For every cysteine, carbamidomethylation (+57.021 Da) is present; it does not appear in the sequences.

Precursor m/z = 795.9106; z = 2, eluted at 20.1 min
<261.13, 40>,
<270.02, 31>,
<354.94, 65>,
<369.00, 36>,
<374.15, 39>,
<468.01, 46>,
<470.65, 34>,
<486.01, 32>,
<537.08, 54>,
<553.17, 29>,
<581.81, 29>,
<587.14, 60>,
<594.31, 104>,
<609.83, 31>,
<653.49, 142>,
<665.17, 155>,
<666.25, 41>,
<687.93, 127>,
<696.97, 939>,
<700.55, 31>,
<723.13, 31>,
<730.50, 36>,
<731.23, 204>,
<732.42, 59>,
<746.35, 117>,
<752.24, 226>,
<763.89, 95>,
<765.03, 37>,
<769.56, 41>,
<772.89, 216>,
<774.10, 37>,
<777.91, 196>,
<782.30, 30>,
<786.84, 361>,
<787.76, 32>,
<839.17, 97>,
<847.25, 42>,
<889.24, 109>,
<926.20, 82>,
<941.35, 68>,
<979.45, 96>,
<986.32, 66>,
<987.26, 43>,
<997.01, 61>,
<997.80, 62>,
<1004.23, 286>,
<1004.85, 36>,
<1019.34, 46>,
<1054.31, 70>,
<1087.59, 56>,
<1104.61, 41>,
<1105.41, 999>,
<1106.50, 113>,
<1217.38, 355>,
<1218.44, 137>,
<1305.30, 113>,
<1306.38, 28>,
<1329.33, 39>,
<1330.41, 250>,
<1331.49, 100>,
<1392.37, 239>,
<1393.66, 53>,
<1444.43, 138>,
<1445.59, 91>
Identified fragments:
261.13: y2
354.94: b4-H2O
374.15: y3
468.01: b5-H2O
486.01: b5
537.08: y4
553.17: y10^2
587.14: b6
594.31: y5
653.49: y12^2
665.17: y6
666.25: y6 13C
687.93: y13-H2O^2
696.97: y13^2
746.35: y14^2
752.24: y7
786.84: prec-H2O^2
839.17: b8
889.24: y8
926.20: b9
979.45: b10-H2O
986.32: y9-H2O
1004.23: y9
1054.31: b11
1105.41: y10
1106.50: y10 13C
1217.38: b12
1305.30: y12
1306.38: y12 13C
1330.41: b13
1331.49: b13 13C
1392.37: y13
1444.43: b14
1445.59: b14 13C
Possible peptides:
- VVSSITS[+27.9949]HSAGYLNK (prob. 90%)
Mods: formylation on S7 | Elemental formula: C69H111N19O24 | Source protein: Formate acetyltransferase (C8U37_10827, A0A2T5IKY9) | Position in protein: 70-84 | Order not shown by the fragments: S4-I5

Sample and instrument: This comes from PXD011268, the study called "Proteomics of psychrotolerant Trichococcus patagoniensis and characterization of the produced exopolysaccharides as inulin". Sample source (organism): Trichococcus patagoniensis. Sample details: strain: DSM 18806T; material: cells; treatment: growth at 30 °C; extract: French press lysate, in-gel tryptic digest; fraction: gel slice a. Digestion protease: trypsin. Mass spectrometer LTQ Orbitrap, fragmentation CID. Fragment m/z values are accurate only to about 0.5.